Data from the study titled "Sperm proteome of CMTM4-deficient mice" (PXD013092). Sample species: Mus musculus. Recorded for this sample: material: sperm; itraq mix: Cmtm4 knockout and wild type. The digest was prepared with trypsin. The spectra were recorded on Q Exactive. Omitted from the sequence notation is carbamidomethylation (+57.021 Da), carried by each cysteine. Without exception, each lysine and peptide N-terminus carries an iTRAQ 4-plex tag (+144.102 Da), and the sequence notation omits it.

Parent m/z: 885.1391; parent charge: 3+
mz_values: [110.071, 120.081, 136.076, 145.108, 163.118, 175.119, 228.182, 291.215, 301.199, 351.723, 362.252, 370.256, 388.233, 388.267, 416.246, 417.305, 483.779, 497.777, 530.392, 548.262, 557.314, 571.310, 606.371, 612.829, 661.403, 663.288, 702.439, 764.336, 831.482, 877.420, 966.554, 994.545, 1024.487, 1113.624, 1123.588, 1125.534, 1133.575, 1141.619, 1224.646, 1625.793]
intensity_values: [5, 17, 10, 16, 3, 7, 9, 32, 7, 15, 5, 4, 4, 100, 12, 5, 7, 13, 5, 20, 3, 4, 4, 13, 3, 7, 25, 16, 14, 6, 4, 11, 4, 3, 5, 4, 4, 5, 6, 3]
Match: KIGDEYFTFITDCKDPK - firm, 99%
Modified residues: only the fixed ones; Theoretical neutral mass: 2652.3956 Da; Precursor mass error: -0.1 ppm; Protein: T-complex protein 1 subunit gamma (Cct3, P80318); Protein positions: 354-370; Protein's organism: Mus musculus; Order taken from the database: G3-D4, T8-D15
Fragment matches: 291.215 y1+, 388.267 y2+, 417.305 b1+, 530.392 b2+, 702.439 b4+, 351.723 b4++, 831.482 b5+, 416.246 b5++, 994.545 b6+, 497.777 b6++, 1141.619 b7+, 571.310 b7++, 1133.575 b15++, 370.256 y2-H2O+, 1224.646 b8-H2O+, 612.829 b8-H2O++, 966.554 a6+, 1113.624 a7+, 388.233 KD internal, 548.262 DCK internal, 663.288 DCKD internal, 120.081 imm F, 136.076 imm Y, 145.108 tag ion